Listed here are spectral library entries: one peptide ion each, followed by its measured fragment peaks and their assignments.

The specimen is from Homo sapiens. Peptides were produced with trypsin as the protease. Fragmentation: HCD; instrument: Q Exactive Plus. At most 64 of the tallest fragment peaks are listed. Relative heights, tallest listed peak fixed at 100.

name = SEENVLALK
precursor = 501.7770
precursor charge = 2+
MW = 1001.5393
mass/charge	Int. (%)	ion
189.087	100	a2
217.082	59	b2
274.187	59
147.113	45	y1
786.471	44	y7
129.102	41	y1-H2O
260.197	39	y2
331.233	33	y3
173.128	32
444.318	31	y4
154.050	30
175.119	30
171.076	28
659.389	24
230.077	23
130.086	22	y1-NH3
343.161	21	internal-ENV
102.055	21	imm E
126.055	21
657.429	20	y6
771.461	16
201.123	15
243.133	15
457.296	13
203.102	13
588.354	13
231.098	12
658.387	12
120.081	12
423.835	11
398.241	11	internal-NVLA
456.298	11
215.139	10
244.093	10
587.353	10
110.071	10
327.202	9	internal-NVL
769.454	9
543.387	9	y5
527.282	9
802.429	9
325.151	9	internal-ENV-H2O
363.830	9
561.339	8
438.235	8
225.123	8
768.462	8	y7-H2O
157.134	7
185.129	7
642.423	7
199.071	7	b2-H2O
214.118	7
315.166	7
897.496	7	y8-H2O
510.258	7
483.835	7
202.081	6
570.381	6
272.173	6
297.155	6
760.432	6
131.118	6
200.139	6
144.065	6
//
Estimated confidence: 99%